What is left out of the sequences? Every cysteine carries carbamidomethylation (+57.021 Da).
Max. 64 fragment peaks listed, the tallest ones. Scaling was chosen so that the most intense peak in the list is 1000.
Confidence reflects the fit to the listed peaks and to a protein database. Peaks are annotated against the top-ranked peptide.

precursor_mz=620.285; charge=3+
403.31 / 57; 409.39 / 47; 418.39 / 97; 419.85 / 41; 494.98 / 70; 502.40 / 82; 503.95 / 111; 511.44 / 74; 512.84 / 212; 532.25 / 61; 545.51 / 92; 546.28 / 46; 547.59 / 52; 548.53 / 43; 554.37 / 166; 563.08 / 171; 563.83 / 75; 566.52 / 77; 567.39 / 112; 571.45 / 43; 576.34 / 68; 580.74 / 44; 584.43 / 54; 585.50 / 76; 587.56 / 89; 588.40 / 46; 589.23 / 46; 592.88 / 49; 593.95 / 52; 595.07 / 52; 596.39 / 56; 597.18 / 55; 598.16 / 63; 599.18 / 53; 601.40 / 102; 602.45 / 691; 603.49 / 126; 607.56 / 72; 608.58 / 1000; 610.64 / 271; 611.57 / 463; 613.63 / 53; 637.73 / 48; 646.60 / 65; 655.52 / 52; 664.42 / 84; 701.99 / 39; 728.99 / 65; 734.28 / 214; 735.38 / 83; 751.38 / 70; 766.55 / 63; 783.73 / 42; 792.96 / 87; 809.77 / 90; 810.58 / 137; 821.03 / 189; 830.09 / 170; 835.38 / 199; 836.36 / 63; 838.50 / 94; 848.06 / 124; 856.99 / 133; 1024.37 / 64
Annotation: 403.31 y3; 532.25 y4; 835.38 y7; 418.39 y7 2+; 511.44 y9 2+; 830.09 y15 2+; 567.39 b5; 664.42 b6; 751.38 b7; 838.50 b8; 419.85 b8 2+; 512.84 b10 2+; 728.99 b14 2+; 792.96 b15 2+; 856.99 b16 2+; 601.40 y5-H2O; 502.40 y9-H2O 2+; 821.03 y15-H2O 2+; 503.95 b10-H2O 2+; 848.06 b16-H2O 2+; 836.36 y7 M+1
ID: SLTHQPSSGETDSEQQK
Confidence in the match: very strong, 99%
Alternatives: none
PTMs: none; Elemental formula: C74H119N23O33; Calculated monoisotopic mass: 1857.8341 Da; Share of listed intensity explained: 30%; Cleavages seen: 10 of 16; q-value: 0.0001; Protein: C-myc promoter-binding protein (CGI_10017343, K1PW18); Residues: 1170-1186

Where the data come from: The sample analysed here came from Magallana gigas. Recorded for this sample: material: gill mitochondria; extract: phosphoprotein-enriched mitochondrial proteins. Proteolysis: trypsin. Low-resolution MS/MS; allow 0.5 m/z on fragment masses.